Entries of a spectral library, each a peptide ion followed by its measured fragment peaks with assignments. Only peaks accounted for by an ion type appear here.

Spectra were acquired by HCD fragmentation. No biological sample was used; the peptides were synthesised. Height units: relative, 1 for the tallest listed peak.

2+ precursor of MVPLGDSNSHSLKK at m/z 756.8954
129.103=0.02 [y(1)-H2O]
147.112=0.01 [y(1)]
183.149=0.02 [internal-PL-CO]
203.121=0.10 [a(2)]
211.144=0.03 [internal-PL]
231.116=0.04 [b(2)]
275.208=0.01 [y(2)]
383.192=0.01 [internal-PLGD]
536.771=0.03 [y(10)²⁺]
593.315=0.02 [y(11)²⁺]
632.833=0.05 [y(12)-H2O²⁺]
641.840=1.00 [y(12)²⁺]
900.490=0.02 [y(8)]
1072.534=0.08 [y(10)]
1185.619=0.03 [y(11)]
1282.676=0.12 [y(12)]
Confidence in the match: 99%

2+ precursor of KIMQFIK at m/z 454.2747
120.080=0.02 [F immonium]
129.102=0.46 [y(1)-H2O]
130.086=0.04 [y(1)-NH3]
147.113=0.18 [y(1)]
224.176=0.02 [b(2)-H2O]
225.159=0.03 [b(2)-NH3]
242.186=0.05 [b(2)]
260.196=0.04 [y(2)]
381.217=0.01 [b(6)²⁺]
407.266=0.02 [y(3)]
445.273=0.06 [prec-H2O²⁺]
445.762=1.00 [prec-NH3²⁺]
520.260=0.05 [internal-IMQF]
535.322=0.05 [y(4)]
631.328=0.04 [b(5)-NH3]
648.351=0.08 [b(5)]
666.364=0.35 [y(5)]
744.415=0.02 [b(6)-NH3]
761.438=0.16 [b(6)]
779.449=0.39 [y(6)]
Confidence in the match: 99%